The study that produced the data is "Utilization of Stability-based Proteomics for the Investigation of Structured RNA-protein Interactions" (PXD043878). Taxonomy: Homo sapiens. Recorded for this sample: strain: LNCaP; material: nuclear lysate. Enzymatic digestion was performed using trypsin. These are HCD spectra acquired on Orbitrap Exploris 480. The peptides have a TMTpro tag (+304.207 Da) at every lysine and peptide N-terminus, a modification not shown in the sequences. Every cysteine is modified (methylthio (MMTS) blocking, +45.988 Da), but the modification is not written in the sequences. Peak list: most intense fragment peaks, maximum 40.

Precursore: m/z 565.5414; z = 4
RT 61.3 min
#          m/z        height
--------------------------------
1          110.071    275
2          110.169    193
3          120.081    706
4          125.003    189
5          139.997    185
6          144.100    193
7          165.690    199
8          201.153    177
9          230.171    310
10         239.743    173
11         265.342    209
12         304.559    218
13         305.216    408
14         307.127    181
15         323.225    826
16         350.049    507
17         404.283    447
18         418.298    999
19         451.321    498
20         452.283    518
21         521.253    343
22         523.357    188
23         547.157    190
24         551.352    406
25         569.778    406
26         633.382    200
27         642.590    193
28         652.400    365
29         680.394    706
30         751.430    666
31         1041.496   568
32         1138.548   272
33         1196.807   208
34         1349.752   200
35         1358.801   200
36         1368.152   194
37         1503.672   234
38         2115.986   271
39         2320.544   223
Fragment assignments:
120.081  F immonium
680.394  b3+
751.430  b4+
1041.496  y9+
404.283  b1+
305.216  whole tag
551.352  b2+
569.778  y10++
652.400  a3+
521.253  y9++
110.071  H immonium
1138.548  y10+
523.357  a2+
Candidate: VFEAVSSPPPADLCHALR, probability 0.90
Modified residues: only the fixed ones; Chemical formula: C94[13C]7H160N24[15N]2O28S2; Precursor mass error: -6.5 ppm; Intensity explained: 43%; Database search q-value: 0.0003; Protein match: Elongation factor 1-beta (EEF1B2, P24534); Location: 37-54; Species: Homo sapiens; Cleavage: one end was not made by the enzyme; Residues whose order the peaks leave open: V5-P8, P10-R18